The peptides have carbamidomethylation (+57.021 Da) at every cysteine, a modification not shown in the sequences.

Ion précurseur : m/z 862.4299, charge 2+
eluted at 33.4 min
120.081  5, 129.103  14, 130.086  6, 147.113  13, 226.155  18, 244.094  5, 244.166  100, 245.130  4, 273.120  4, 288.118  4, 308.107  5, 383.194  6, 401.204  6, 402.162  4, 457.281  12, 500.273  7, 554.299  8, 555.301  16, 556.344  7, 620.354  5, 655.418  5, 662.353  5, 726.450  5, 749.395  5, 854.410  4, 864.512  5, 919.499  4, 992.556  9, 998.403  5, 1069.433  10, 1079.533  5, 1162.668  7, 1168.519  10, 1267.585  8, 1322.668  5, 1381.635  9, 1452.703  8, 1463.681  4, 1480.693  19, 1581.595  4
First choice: GTNECGIEHAVVGGVPK (0.99)
Theoretical neutral mass: 1722.8359 Da | Bonds covered: 11 of 16 | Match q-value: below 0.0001 | Observed mass: 1722.845 Da
Fragment matches:
120.081  5 ?, 129.103  14 y1-H2O, 130.086  6 y1-NH3, 147.113  13 y1, 226.155  18 y2-H2O, 244.094  5 internal NE, 244.166  100 y2, 245.130  4 ?, 273.120  4 b3, 288.118  4 ?, 308.107  5 ?, 383.194  6 ?, 401.204  6 ?, 402.162  4 b4, 457.281  12 y5, 500.273  7 ?, 554.299  8 ?, 555.301  16 ?, 556.344  7 y6, 620.354  5 ?, 655.418  5 y7, 662.353  5 ?, 726.450  5 y8, 749.395  5 ?, 854.410  4 ?, 864.512  5 ?, 919.499  4 ?, 992.556  9 y10, 998.403  5 b9, 1069.433  10 b10, 1079.533  5 ?, 1162.668  7 y12, 1168.519  10 b11, 1267.585  8 b12, 1322.668  5 y13, 1381.635  9 b14, 1452.703  8 a15, 1463.681  4 b15-NH3, 1480.693  19 b15, 1581.595  4 ?

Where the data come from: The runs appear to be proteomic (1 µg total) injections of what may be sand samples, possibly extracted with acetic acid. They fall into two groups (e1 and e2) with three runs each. The digest was prepared with trypsin. Ions fragmented via HCD.